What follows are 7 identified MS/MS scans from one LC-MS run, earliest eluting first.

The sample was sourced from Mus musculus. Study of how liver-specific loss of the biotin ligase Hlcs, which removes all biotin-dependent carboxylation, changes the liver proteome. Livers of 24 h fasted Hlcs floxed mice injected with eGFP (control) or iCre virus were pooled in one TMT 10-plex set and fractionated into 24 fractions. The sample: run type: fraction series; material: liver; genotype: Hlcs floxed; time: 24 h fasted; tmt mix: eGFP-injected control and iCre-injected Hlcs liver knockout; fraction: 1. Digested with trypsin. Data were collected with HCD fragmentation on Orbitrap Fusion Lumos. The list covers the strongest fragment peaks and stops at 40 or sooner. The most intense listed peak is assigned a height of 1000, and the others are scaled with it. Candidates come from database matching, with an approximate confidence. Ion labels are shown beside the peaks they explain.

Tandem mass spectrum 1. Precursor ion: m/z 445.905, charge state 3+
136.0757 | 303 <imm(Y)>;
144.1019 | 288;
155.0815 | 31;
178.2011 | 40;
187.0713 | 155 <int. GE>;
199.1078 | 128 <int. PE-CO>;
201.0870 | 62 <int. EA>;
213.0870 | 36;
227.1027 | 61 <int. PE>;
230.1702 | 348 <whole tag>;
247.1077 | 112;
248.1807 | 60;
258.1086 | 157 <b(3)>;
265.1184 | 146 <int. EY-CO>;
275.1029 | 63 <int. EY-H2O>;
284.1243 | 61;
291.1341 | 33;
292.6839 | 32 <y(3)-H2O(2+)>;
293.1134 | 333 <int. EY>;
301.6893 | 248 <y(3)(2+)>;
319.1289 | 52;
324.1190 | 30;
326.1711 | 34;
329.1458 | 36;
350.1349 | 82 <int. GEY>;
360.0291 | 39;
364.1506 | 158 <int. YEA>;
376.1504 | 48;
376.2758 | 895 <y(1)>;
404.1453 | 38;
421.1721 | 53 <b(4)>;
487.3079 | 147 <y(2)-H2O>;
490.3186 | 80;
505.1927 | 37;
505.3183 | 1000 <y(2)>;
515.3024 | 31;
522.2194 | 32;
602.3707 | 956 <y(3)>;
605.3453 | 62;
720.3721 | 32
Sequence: AGEYEALPEK(tmt)
ID confidence: confident, 99%
Runners-up: n/a
Intensity explained: 81%
Backbone bonds with an ion: 5 of 9
Precursor neutral mass: 1334.693 Da

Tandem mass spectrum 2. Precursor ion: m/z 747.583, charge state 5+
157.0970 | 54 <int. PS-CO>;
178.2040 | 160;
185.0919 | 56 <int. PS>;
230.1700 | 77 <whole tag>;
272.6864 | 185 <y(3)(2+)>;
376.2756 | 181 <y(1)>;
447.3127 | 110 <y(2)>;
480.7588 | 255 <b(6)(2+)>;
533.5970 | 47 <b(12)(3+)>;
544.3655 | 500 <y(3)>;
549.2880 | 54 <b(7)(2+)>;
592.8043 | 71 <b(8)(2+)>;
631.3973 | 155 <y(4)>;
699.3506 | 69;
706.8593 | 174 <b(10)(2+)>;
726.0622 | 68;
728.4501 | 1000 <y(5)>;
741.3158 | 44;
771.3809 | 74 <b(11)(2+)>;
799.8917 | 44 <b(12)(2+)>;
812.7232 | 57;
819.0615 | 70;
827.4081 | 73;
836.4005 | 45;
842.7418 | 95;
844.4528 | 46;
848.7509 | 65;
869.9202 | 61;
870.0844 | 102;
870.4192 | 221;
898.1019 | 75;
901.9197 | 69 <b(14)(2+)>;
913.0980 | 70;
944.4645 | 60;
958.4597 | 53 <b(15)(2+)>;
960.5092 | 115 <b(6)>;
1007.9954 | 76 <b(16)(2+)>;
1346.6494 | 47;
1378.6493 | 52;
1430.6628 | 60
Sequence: (tmt)-RPFTNDHSLDEGM(ox)GLVHSNTATEHIPSPAK(tmt) via the M+1 peak
ID confidence: confident, 98%
Runners-up: n/a
Intensity explained: 69%
Backbone bonds with an ion: 14 of 29
Precursor neutral mass: 3732.879 Da (M+1 peak)

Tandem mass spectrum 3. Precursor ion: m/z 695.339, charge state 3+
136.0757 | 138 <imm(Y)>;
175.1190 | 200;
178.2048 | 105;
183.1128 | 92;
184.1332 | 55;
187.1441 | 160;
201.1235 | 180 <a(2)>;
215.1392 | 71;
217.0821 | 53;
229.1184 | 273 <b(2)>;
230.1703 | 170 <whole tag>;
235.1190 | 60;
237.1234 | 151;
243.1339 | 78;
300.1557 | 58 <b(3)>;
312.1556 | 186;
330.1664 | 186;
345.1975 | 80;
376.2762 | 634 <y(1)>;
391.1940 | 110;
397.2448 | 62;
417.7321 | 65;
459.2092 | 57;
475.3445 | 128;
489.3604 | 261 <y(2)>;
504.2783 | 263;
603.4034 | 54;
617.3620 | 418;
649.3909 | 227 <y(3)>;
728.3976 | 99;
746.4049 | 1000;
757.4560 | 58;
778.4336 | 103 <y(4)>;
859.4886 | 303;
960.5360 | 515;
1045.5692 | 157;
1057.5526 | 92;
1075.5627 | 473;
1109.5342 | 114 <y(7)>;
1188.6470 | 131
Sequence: EVAYLGNEVSDEEC(cam)LK(tmt)
ID confidence: fairly confident, 90%
Runners-up: n/a
Intensity explained: 28%
Backbone bonds with an ion: 7 of 15
Precursor neutral mass: 2082.995 Da

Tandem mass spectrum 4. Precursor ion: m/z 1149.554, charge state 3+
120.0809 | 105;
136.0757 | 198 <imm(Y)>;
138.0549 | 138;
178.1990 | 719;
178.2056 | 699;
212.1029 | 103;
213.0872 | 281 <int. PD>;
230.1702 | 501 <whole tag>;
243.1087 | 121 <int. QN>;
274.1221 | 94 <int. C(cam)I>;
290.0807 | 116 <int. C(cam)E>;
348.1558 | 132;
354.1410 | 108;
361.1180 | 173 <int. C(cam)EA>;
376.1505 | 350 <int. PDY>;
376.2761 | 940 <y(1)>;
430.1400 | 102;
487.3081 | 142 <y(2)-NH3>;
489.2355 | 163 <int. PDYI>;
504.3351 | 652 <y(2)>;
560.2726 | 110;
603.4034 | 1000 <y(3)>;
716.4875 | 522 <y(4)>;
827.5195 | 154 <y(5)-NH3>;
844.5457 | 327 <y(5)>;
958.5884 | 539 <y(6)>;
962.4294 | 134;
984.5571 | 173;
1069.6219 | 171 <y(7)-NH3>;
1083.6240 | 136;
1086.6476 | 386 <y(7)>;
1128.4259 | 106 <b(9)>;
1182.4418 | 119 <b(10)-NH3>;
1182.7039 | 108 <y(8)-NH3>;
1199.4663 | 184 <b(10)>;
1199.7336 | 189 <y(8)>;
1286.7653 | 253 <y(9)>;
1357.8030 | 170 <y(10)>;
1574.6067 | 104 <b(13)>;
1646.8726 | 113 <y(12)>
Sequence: YMNC(cam)GQTC(cam)IAPDYILC(cam)EASLQNQIVQK(tmt)
ID confidence: confident, 99%
Runners-up: n/a
Intensity explained: 75%
Backbone bonds with an ion: 14 of 26
Precursor neutral mass: 3445.640 Da

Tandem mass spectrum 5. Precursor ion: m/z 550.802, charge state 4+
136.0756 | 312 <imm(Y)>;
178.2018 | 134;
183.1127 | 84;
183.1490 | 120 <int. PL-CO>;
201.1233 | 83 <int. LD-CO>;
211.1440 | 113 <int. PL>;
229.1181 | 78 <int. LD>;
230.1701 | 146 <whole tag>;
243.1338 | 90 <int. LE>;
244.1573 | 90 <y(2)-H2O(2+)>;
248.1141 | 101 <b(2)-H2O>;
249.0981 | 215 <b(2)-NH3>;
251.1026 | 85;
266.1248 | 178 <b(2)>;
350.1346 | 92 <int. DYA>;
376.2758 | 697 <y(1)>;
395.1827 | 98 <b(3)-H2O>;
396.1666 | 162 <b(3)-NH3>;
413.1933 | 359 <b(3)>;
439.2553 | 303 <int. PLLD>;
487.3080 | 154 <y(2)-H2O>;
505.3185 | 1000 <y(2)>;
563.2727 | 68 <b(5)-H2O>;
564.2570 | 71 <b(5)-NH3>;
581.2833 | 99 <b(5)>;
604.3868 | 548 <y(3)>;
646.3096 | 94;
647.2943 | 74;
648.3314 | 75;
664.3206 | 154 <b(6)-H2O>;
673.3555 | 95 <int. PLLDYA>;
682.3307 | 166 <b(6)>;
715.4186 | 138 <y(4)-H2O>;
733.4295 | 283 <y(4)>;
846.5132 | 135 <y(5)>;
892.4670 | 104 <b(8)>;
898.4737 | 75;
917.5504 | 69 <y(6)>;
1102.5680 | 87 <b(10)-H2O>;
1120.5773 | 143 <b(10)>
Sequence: QHFPATPLLDYALEVEK(tmt)
ID confidence: confident, 99%
Runners-up: n/a
Intensity explained: 91%
Backbone bonds with an ion: 12 of 16
Precursor neutral mass: 2199.179 Da

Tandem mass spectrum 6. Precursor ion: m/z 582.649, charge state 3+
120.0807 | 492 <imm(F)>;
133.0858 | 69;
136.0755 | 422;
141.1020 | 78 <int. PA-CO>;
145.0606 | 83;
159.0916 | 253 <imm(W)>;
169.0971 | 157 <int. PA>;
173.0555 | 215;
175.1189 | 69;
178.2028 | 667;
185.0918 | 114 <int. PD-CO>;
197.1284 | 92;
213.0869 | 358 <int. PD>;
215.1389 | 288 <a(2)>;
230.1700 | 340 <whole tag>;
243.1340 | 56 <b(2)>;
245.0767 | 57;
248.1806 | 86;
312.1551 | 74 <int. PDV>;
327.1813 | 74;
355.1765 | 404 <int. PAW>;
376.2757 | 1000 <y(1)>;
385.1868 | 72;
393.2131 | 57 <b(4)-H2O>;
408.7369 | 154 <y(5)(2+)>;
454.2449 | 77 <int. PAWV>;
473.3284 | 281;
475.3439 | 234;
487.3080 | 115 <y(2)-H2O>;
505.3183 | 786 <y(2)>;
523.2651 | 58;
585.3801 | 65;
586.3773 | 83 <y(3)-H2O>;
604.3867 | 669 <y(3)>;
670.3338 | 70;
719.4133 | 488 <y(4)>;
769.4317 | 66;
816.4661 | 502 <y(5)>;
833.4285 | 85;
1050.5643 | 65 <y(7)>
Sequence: ELPAWVSFPDVEK(tmt)
ID confidence: confident, 99%
Runners-up: n/a
Intensity explained: 71%
Backbone bonds with an ion: 7 of 12
Precursor neutral mass: 1744.925 Da

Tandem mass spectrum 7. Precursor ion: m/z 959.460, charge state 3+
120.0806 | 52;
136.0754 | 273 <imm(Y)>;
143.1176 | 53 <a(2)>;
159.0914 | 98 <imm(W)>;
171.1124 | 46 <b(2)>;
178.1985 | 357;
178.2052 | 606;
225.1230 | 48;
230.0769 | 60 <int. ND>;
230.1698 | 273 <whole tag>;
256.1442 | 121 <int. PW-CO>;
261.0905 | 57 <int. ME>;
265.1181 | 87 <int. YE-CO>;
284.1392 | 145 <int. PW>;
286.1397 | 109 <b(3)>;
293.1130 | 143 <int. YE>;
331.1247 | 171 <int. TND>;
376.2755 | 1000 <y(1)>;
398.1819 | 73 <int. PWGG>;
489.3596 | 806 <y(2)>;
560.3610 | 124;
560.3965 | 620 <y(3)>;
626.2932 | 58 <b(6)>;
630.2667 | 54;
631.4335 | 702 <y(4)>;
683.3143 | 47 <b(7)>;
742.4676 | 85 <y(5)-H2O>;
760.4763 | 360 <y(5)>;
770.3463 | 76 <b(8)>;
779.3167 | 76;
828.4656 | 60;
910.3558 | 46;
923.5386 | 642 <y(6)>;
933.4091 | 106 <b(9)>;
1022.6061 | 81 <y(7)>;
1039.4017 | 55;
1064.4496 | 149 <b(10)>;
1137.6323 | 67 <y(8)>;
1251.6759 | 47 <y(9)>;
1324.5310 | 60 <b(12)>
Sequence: VADPWGGSYMMESLTNDVYEAALK(tmt)
ID confidence: confident, 99%
Runners-up: n/a
Intensity explained: 82%
Backbone bonds with an ion: 17 of 23
Precursor neutral mass: 2875.358 Da